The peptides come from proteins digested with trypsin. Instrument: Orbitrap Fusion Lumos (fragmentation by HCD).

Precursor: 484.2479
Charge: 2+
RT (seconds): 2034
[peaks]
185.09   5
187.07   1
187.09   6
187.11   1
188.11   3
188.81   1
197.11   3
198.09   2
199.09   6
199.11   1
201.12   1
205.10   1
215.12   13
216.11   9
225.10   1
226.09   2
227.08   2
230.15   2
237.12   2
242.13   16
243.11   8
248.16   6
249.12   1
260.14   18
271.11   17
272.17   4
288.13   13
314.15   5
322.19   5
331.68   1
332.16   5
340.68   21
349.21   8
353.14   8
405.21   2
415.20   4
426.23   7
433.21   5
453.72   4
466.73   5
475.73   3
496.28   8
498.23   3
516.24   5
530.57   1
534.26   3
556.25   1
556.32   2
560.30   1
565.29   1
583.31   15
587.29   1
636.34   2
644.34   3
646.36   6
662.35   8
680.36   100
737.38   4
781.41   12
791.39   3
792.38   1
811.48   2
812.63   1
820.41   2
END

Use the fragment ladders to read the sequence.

Neutral mass 966.481 Da (precursor m/z 484.2479, 2+).

The y series is read from the C-terminus and starts from water plus a proton (19.018):
y2 248.16: +229.14 = a gap that could be K + T
y3 349.21: +101.05 = T
y4 496.28: +147.07 = F
y5 583.31: +87.03 = S
y6 680.36: +97.05 = P
y7 781.41: +101.05 = T
How far from the last y ion to MH+? 186.08 = W

What the steps support is WTPSFT{229.14}; they leave the rest open.

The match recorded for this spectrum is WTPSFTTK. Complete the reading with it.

TK weighs 229.143, for the gap of 229.14.
Whole peptide: calculated 966.481 Da, measured 966.481.

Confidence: 99%
Interpreted peaks: int(PS) (185.09), int(TP) (199.11), y2-H2O (230.15), y2 (248.16), int(FT) (249.12), a2 (260.14), b2 (288.13), int(PSF-H2O) (314.15), y6-H2O^2+ (331.68), int(PSF) (332.16), y6^2+ (340.68), y3 (349.21), int(TPSF) (433.21), p-NH3^2+ (475.73), y4 (496.28), int(PSFTT) (534.26), y5-H2O (565.29), y5 (583.31), y6-H2O (662.35), y6 (680.36), y7 (781.41)